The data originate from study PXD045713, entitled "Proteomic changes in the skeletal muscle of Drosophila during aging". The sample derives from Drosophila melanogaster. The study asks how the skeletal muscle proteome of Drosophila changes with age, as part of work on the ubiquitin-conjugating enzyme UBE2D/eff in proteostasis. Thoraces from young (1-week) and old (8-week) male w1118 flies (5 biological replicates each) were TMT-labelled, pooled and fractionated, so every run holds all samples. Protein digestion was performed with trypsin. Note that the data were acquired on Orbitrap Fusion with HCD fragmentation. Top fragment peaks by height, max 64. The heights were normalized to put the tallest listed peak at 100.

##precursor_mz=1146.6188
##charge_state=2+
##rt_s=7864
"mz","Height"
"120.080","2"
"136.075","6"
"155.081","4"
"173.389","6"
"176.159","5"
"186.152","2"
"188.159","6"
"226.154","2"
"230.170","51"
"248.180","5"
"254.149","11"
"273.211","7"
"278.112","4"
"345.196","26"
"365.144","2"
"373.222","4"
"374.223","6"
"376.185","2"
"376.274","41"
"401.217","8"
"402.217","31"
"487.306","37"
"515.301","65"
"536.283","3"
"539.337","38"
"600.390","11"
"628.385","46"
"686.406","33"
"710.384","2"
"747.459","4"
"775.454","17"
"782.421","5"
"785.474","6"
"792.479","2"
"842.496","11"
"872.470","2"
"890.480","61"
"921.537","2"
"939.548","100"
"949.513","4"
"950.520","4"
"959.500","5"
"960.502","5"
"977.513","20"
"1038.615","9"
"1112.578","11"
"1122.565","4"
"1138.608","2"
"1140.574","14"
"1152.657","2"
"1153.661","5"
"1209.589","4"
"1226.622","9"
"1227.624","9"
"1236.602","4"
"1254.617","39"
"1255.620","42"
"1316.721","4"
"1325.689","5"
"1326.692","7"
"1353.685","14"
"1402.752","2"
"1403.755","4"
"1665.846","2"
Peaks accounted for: y(1) 376.274 | y(2) 539.337 | y(3) 686.406 | y(4) 785.474 | y(5) 842.496 | y(6) 939.548 | y(7) 1038.615 | y(8) 1152.657 | y(10) 1402.752 | b(1) 345.196 | b(2) 402.217 | b(3) 515.301 | b(4) 628.385 | b(5) 775.454 | b(6) 890.480 | b(7) 977.513 | b(8) 1140.574 | b(9) 1254.617 | b(10) 1353.685 | b(6)-H2O 872.470 | b(7)-H2O 959.500 | b(8)-H2O 1122.565 | b(9)-H2O 1236.602 | a(2) 374.223 | a(3) 487.306 | a(4) 600.390 | a(5) 747.459 | a(7) 949.513 | a(8) 1112.578 | a(9) 1226.622 | a(10) 1325.689 | PG internal 155.081 | VPG internal 254.149 | YN internal 278.112 | SYN internal 365.144 | LFD internal 376.185 | PGVF internal 401.217 | Imm-F 120.080 | Imm-Y 136.075 | intact tag 230.170 | a(7) isotope 950.520 | b(7)-H2O isotope 960.502 | a(9) isotope 1227.624 | b(9) isotope 1255.620 | a(10) isotope 1326.692
Ranked matches:
* [TMT6plex]-DGLLFDSYNVPGVFYK[TMT6plex] (prob. 99%)
Mods: a TMT 6/10/11-plex tag on the N-terminus and a TMT 6/10/11-plex tag on K16
Calculated monoisotopic mass: 2291.2244 Da
Explained intensity: 92%
Bonds covered: 15 of 15
Protein: Protein borderless (bdl, Q9U4G1)
Protein's organism: Drosophila melanogaster
Measured neutral mass: 2291.223 Da